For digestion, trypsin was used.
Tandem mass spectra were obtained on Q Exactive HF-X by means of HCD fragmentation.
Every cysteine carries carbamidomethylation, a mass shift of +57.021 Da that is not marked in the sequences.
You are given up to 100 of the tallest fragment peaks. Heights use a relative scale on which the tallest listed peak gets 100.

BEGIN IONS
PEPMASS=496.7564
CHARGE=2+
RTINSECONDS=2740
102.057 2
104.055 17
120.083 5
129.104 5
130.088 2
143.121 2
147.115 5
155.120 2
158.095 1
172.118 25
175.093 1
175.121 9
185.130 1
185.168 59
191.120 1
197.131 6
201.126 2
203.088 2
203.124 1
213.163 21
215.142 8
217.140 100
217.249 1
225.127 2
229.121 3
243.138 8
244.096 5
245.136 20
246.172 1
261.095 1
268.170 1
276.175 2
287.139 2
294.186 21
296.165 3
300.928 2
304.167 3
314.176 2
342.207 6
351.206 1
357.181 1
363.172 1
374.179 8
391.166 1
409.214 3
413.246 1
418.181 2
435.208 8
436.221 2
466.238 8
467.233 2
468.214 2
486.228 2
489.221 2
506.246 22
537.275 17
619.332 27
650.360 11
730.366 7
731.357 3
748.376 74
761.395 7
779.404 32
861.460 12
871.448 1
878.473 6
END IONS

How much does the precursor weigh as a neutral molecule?
991.498 Da, obtained as 2 × (m/z − 1.00728).

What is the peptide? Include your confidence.
MIELAMER [99%]

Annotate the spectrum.
102.057 = imm E, 104.055 = imm M, 158.095 = y1-NH3, 175.093 = AM-CO internal, 175.121 = y1, 185.130 = LA internal, 203.088 = AM internal, 215.142 = IE-CO internal, 217.140 = a2, 225.127 = IE-H2O internal, 243.138 = IE internal, 245.136 = b2, 261.095 = ME internal, 287.139 = y2-NH3, 296.165 = ELA-H2O internal, 304.167 = y2, 314.176 = ELA internal, 374.179 = b3, 418.181 = y3-NH3, 435.208 = y3, 489.221 = y4-NH3, 506.246 = y4, 619.332 = y5, 730.366 = y6-H2O, 731.357 = y6-NH3, 748.376 = y6, 861.460 = y7
Likely co-fragmented peptide: LVEIAGDFK, charge 2, m/z 496.28; its peaks: 147.115 = y1, 213.163 = b2, 294.186 = y2, 342.207 = b3, 409.214 = y3, 466.238 = y4, 537.275 = y5, 650.360 = y6, 779.404 = y7, 878.473 = y8